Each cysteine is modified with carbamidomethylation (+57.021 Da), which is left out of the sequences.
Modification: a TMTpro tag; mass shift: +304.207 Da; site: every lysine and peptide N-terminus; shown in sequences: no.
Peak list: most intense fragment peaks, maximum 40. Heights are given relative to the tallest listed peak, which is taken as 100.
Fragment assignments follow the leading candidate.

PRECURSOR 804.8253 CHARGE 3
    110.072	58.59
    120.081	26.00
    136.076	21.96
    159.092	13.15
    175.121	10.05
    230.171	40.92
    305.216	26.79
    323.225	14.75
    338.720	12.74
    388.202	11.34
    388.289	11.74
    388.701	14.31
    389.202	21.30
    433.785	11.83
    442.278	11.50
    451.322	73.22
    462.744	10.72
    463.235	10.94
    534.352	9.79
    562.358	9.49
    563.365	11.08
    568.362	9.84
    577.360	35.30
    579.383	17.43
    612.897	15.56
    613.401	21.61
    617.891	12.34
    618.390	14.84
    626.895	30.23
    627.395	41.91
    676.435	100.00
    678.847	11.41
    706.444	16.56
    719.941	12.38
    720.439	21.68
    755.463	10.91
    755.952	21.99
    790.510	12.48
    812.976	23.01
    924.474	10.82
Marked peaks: 451.322 = y1 +K, 579.383 = y2 +Q, 676.435 = y3 +P, 338.720 = y3^2, 433.785 = b2^2 +KE, 577.360 = b5^2 +ISS, 626.895 = b6^2 +V, 719.941 = b7^2 +W, 755.463 = b8^2 +A, 562.358 = y2-NH3, 568.362 = b5-H2O^2, 617.891 = b6-H2O^2, 618.390 = b6-NH3^2, 159.092 = imm(W), 305.216 = cleaved tag, 627.395 = b6^2 isotope
Putative IDs:
  KEISSVWANLPQK 0.99
Modified residues: only the fixed ones
Molecular formula: C92[13C]21H185N21[15N]6O29
Mass error: +7.6 ppm
Explained intensity: 50%
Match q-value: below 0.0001
Protein match: Voltage-dependent N-type calcium channel subunit alpha-1B (Cacna1b, O55017)
Location: 1814-1826
Order not fixed by the main ion series: K1-E2, I3-S5, N9-L10

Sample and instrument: The sample was taken from Mus musculus. Medial prefrontal cortex lysed in SDS buffer with protease inhibitors, reduced with DTT, alkylated with iodoacetamide, acetone precipitated, digested, TMT labelled; LC-MS/MS on Orbitrap Fusion Lumos. Sample conditions: material: medial prefrontal cortex. Proteolysis: trypsin. The spectra were recorded on Orbitrap Fusion Lumos.